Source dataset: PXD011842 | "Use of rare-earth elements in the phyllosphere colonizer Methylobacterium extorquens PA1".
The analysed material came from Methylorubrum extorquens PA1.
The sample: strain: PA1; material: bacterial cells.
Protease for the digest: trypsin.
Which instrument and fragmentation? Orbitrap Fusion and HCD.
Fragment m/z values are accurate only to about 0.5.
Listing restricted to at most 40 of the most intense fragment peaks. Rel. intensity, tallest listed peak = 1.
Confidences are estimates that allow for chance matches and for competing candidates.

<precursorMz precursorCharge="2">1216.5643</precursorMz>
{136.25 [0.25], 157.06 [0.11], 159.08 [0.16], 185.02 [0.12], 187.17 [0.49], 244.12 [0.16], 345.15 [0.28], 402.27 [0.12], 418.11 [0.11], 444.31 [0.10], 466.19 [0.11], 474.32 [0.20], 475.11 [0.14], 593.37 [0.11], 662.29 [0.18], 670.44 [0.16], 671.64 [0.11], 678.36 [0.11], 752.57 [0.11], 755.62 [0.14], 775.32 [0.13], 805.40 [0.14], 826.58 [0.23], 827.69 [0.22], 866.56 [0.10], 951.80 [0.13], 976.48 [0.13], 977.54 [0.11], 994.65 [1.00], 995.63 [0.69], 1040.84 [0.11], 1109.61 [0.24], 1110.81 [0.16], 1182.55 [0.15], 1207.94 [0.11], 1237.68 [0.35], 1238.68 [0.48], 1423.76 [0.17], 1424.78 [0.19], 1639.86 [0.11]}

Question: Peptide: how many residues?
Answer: Number of residues: 23.

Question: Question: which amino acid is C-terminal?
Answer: A (alanine).

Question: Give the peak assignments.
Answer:
y2: 187.17
y3: 244.12
y4: 345.15
y5: 474.32
y7: 670.44
y8: 826.58
y10: 994.65
y11: 1109.61
y13: 1237.68
y14: 1423.76
y16: 1639.86
b7-H2O: 775.32
a2: 157.06
y19-H2O²⁺ or y10-H2O: 976.48
precursor-H2O²⁺: 1207.94
imm Y: 136.25
imm W: 159.08
y10 13C: 995.63
y11 13C: 1110.81
y14 13C: 1424.78

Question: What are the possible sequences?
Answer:
1) ALYDGSWSEWGADPARPVETGPA - secure, 99%

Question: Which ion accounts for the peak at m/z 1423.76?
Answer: The signal at m/z 1423.76 is annotated y14: the last 14 residues (WGADPARPVETGPA), charge 1+.

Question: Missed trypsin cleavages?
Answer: No, none.

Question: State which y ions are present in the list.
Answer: y2, y3, y4, y5, y7, y8, y10, y11, y13, y14 and y16.

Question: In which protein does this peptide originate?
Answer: 3-mercaptopyruvate sulfurtransferase (sseA, A0A2N9ARF7), residues 260 to 282.